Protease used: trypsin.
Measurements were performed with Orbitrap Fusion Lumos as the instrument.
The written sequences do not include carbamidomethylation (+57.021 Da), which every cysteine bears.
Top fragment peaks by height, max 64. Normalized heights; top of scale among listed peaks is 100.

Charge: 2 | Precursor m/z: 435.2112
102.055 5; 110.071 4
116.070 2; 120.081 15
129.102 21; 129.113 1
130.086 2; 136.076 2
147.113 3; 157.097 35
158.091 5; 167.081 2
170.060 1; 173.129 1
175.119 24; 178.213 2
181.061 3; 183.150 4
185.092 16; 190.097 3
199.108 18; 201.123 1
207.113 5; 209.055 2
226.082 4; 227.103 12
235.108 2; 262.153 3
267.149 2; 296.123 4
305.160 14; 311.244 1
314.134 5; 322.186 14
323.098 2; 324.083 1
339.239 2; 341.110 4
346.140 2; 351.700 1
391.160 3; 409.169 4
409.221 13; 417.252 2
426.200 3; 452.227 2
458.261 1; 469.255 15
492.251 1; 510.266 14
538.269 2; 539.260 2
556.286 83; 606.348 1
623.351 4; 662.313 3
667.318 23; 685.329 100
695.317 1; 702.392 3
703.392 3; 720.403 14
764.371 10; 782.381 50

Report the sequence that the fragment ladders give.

Neutral mass 868.408 Da (precursor m/z 435.2112, 2+).

y series (read from the C-terminus; start 19.018, water plus a proton):
y1 175.119: +156.101 = R
y2 322.186: +147.067 = F
y3 469.255: +147.069 = F
y4 556.286: +87.031 = S
y5 685.329: +129.043 = E
y6 782.381: +97.052 = P
What remains between the final y ion and the whole peptide (MH+)? 87.03 = S

b ladder (N-terminus first), start = proton (1.007):
b2 185.092: +184.085 = possibly P + S
b3 314.134: +129.042 = E

The peptide assignment is SPESFFR, for which the calculated mass is 868.408 Da.

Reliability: 0.99
Marked peaks: 102.055 [imm E], 120.081 [imm F], 129.113 [imm R], 157.097 [a2], 158.091 [y1-NH3], 167.081 [b2-H2O], 175.119 [y1], 185.092 [b2], 199.108 [int(PE-CO)], 207.113 [int(SF-CO)], 227.103 [int(PE)], 235.108 [int(SF)], 296.123 [b3-H2O], 305.160 [y2-NH3], 314.134 [b3], 322.186 [y2], 426.200 [parent-H2O 2+], 452.227 [y3-NH3], 469.255 [y3], 539.260 [y4-NH3], 556.286 [y4], 667.318 [y5-H2O], 685.329 [y5], 764.371 [y6-H2O], 782.381 [y6]